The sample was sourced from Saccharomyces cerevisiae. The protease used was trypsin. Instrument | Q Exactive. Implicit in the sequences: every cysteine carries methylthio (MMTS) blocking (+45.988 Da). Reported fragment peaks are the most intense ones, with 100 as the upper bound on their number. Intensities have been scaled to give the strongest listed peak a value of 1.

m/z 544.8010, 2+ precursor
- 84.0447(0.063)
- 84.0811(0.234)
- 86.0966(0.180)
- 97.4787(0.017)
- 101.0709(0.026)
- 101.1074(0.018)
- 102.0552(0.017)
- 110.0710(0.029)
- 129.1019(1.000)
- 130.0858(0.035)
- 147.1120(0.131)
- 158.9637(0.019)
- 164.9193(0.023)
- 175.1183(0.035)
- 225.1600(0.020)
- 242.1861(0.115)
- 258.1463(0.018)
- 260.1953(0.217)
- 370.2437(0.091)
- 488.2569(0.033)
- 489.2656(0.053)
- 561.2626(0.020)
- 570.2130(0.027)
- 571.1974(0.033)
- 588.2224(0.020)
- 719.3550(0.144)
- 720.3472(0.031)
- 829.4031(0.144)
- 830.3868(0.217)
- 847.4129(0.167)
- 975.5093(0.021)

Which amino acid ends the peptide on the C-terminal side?
Lysine (K)

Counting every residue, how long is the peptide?
9 residues long.

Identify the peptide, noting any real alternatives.
LKQTENDLK (0.99)

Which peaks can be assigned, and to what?
147.1120 y1 | 260.1953 y2 | 489.2656 y4 | 719.3550 y6 | 847.4129 y7 | 975.5093 y8 | 488.2569 y8++ | 242.1861 b2 | 370.2437 b3 | 829.4031 b7 | 129.1019 y1-H2O | 130.0858 y1-NH3 | 830.3868 y7-NH3 | 225.1600 b2-NH3 | 84.0447 E-H2O immonium | 84.0811 K-NH3 immonium | 86.0966 L/I immonium | 101.0709 Q immonium | 101.1074 K immonium | 102.0552 E immonium

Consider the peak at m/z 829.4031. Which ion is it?
At m/z 829.4031 the ion is b7, which denotes the first 7 residues (LKQTEND), charge 1+.

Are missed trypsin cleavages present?
The chain stayed uncut after K2, which makes 1.

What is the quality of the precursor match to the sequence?
The calculated m/z equals 544.8009; accordingly, the error equals +0.1 ppm.

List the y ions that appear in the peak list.
y1, y2, y4, y6, y7 and y8.